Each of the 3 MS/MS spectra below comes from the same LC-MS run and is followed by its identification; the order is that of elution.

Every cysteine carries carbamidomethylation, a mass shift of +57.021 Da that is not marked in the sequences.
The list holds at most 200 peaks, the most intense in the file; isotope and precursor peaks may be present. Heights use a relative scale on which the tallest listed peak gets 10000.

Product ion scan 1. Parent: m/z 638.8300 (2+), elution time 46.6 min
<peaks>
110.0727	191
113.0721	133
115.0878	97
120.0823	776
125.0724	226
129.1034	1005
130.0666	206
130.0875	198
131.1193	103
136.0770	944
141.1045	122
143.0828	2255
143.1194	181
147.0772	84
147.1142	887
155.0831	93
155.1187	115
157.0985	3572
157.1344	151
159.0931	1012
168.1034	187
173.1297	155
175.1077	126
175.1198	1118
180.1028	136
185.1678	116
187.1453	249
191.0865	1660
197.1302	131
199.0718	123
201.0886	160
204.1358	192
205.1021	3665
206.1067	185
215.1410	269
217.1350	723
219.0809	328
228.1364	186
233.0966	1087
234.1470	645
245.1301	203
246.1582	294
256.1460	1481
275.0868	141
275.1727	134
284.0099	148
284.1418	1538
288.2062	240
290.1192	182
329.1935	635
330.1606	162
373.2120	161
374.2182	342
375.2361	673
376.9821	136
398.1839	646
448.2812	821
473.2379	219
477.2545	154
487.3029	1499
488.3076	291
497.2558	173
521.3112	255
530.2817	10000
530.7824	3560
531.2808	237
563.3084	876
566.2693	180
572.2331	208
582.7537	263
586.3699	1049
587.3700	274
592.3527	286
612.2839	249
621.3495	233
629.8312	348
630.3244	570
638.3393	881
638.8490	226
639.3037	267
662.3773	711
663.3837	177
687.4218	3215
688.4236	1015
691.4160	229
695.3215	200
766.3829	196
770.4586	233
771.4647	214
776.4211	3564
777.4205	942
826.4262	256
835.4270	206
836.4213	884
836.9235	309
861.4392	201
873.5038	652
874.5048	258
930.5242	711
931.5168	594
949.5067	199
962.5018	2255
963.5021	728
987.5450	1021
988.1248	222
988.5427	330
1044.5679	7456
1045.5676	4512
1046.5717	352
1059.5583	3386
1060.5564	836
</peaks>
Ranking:
1. TMGGGWTVLQAR [0.99]
Elemental formula: C55H89N17O16S | Explained intensity: 35% | Residues the ladder does not order: T1-M2
Fragment assignments:
175.1198: y1
246.1582: y2
374.2182: y3
487.3029: y4
586.3699: y5
687.4218: y6
873.5038: y7
930.5242: y8
987.5450: y9
1044.5679: y10
233.0966: b2
290.1192: b3
572.2331: b6-H2O
205.1021: a2
629.8312: precursor-H2O++
630.3244: precursor-NH3++
159.0931: immonium W
206.1067: a2 isotope
488.3076: y4 isotope
587.3700: y5 isotope
688.4236: y6 isotope
874.5048: y7 isotope
988.5427: y9 isotope
1045.5676: y10 isotope
1046.5717: y10 2nd isotope

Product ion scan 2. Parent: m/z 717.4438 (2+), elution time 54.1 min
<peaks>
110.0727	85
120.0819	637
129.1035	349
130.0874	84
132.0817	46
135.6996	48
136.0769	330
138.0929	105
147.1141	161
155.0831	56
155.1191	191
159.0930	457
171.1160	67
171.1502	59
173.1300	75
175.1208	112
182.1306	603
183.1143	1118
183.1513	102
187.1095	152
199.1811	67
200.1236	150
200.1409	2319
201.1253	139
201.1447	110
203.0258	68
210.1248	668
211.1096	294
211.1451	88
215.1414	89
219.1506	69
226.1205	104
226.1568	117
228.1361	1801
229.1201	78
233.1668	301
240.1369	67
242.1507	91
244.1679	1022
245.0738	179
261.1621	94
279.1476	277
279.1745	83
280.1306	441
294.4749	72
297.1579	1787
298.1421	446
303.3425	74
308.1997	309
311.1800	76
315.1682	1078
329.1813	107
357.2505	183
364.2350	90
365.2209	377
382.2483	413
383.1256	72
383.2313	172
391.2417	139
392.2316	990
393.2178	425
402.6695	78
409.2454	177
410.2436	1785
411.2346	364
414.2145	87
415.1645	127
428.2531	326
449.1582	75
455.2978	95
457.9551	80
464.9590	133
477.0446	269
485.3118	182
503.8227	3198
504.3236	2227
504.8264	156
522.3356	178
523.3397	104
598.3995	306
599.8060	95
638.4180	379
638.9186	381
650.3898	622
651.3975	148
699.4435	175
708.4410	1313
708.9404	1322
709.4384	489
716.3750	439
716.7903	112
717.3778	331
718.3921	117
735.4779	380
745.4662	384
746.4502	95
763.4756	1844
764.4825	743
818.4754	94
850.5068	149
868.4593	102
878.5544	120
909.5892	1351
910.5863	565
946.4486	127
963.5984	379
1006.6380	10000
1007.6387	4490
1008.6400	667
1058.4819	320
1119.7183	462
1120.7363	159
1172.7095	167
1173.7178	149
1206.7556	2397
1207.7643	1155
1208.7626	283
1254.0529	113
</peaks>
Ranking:
1. QVSLPPLTIQLPK [0.99]
Elemental formula: C67H116N16O18 | Explained intensity: 75% | Residues the ladder does not order: Q1-V2, P6-L7
Fragment assignments:
147.1141: y1
244.1679: y2
357.2505: y3
485.3118: y4
598.3995: y5
699.4435: y6
909.5892: y8
455.2978: y8++
1006.6380: y9
503.8227: y9++
1119.7183: y10
1206.7556: y11
228.1361: b2
315.1682: b3
428.2531: b4
129.1035: y1-H2O
130.0874: y1-NH3
226.1568: y2-H2O
210.1248: b2-H2O
211.1096: b2-NH3
297.1579: b3-H2O
298.1421: b3-NH3
410.2436: b4-H2O
818.4754: b8-H2O
1172.7095: b11-H2O
200.1409: a2
708.4410: precursor-H2O++
708.9404: precursor-NH3++
173.1300: SL-CO internal
183.1143: SL-H2O internal
183.1513: LP-CO internal
187.1095: VS internal
201.1253: SL internal
211.1451: LP internal
215.1414: LT internal
242.1507: IQ internal
308.1997: LPP internal
409.2454: PPLT internal
522.3356: PPLTI internal
650.3898: PPLTIQ internal
201.1447: a2 isotope
504.3236: y9++ isotope
504.8264: y9++ 2nd isotope
523.3397: PPLTI internal isotope
651.3975: PPLTIQ internal isotope
709.4384: precursor-NH3++ isotope
910.5863: y8 isotope
1007.6387: y9 isotope
1008.6400: y9 2nd isotope
1173.7178: b11-H2O isotope
1207.7643: y11 isotope
1208.7626: y11 2nd isotope

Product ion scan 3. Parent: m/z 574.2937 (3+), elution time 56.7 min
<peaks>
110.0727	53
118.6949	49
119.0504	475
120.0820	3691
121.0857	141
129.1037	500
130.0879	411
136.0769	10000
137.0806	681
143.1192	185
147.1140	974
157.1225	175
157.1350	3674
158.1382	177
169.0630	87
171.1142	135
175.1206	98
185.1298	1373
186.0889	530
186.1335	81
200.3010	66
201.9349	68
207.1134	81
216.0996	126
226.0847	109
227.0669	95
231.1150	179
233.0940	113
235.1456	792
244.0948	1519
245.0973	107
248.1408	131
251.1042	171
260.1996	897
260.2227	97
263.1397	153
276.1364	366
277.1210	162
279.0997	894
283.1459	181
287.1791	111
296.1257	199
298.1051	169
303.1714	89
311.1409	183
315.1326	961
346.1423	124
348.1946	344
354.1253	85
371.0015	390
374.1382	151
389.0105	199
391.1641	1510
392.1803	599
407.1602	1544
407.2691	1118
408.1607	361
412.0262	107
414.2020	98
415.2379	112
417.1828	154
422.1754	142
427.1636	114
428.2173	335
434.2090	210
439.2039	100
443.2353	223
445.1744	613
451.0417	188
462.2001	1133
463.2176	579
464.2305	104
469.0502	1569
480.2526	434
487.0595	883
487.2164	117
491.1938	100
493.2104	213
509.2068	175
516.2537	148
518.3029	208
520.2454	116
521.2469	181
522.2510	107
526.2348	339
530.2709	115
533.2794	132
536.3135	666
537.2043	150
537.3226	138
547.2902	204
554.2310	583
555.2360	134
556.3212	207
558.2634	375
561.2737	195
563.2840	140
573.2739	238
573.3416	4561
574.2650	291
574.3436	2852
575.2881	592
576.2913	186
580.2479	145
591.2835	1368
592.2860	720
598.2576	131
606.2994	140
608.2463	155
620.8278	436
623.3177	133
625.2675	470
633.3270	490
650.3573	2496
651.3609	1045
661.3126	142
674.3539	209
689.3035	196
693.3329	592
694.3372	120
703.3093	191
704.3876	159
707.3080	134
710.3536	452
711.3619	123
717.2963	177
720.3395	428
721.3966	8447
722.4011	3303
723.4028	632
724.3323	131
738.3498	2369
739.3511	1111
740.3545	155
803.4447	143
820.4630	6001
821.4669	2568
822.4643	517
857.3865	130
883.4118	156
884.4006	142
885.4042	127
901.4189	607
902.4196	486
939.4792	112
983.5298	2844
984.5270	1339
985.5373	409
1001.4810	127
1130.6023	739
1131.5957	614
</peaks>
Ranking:
1. ALYDQFYVANEFLK [0.99]
Elemental formula: C83H117N17O23 | Explained intensity: 76% | Residues the ladder does not order: A1-L2
Fragment assignments:
147.1140: y1
260.1996: y2
407.2691: y3
536.3135: y4
650.3573: y5
721.3966: y6
820.4630: y7
983.5298: y8
1130.6023: y9
185.1298: b2
348.1946: b3
463.2176: b4
591.2835: b5
738.3498: b6
901.4189: b7
129.1037: y1-H2O
130.0879: y1-NH3
518.3029: y4-H2O
633.3270: y5-NH3
803.4447: y7-NH3
620.8278: y10-H2O++
720.3395: b6-H2O
883.4118: b7-H2O
884.4006: b7-NH3
157.1350: a2
563.2840: a5
710.3536: a6
143.1192: VA-CO internal
171.1142: VA internal
186.0889: AN internal
216.0996: DQ-CO internal
235.1456: YV-CO internal
244.0948: DQ internal
248.1408: QF-CO internal
251.1042: YD-CO internal
263.1397: YV internal
276.1364: QF internal
277.1210: EF internal
279.0997: YD internal
283.1459: FY-CO internal
311.1409: FY internal
315.1326: ANE internal
391.1641: DQF internal
407.1602: YDQ internal
414.2020: VANE internal
439.2039: QFY internal
462.2001: ANEF internal
520.2454: LYDQ internal
554.2310: YDQF internal
120.0820: immonium F
136.0769: immonium Y
121.0857: immonium F isotope
137.0806: immonium Y isotope
158.1382: a2 isotope
186.1335: b2 isotope
245.0973: DQ internal isotope
408.1607: YDQ internal isotope
555.2360: YDQF internal isotope
592.2860: b5 isotope
651.3609: y5 isotope
711.3619: a6 isotope
722.4011: y6 isotope
723.4028: y6 2nd isotope
739.3511: b6 isotope
740.3545: b6 2nd isotope
821.4669: y7 isotope
822.4643: y7 2nd isotope
885.4042: b7-NH3 isotope
902.4196: b7 isotope
984.5270: y8 isotope
985.5373: y8 2nd isotope
1131.5957: y9 isotope

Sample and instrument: Source organism: Homo sapiens. Acquired with HCD fragmentation.